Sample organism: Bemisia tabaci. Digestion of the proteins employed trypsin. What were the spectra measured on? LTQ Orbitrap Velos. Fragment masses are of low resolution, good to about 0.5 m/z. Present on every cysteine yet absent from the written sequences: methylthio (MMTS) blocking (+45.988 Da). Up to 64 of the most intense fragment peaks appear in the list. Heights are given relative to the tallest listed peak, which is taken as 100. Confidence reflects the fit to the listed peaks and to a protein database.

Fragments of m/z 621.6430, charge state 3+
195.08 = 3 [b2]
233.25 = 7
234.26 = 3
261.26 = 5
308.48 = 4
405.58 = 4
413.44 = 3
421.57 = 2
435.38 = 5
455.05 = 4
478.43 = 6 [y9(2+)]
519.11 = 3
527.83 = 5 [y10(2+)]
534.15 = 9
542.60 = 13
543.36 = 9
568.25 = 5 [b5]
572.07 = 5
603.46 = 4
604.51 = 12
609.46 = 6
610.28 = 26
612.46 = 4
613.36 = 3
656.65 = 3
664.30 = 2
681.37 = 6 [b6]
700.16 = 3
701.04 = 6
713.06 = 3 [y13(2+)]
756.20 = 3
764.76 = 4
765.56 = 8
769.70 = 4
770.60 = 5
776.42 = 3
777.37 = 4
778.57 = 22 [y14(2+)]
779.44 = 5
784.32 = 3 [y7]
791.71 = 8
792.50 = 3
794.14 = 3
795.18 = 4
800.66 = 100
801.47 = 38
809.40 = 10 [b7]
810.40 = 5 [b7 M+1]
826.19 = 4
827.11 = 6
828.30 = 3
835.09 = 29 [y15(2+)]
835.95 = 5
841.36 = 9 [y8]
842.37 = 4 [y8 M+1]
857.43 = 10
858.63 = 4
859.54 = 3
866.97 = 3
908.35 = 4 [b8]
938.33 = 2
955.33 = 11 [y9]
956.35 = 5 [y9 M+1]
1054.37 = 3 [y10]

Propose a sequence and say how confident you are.
GHIMEIQVNGGNSIHEK
Chance of being right: 99%

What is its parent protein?
Ribosomal protein L3 (BEMITA_LOCUS11336, A0A9P0AJ42), residues 179 to 195.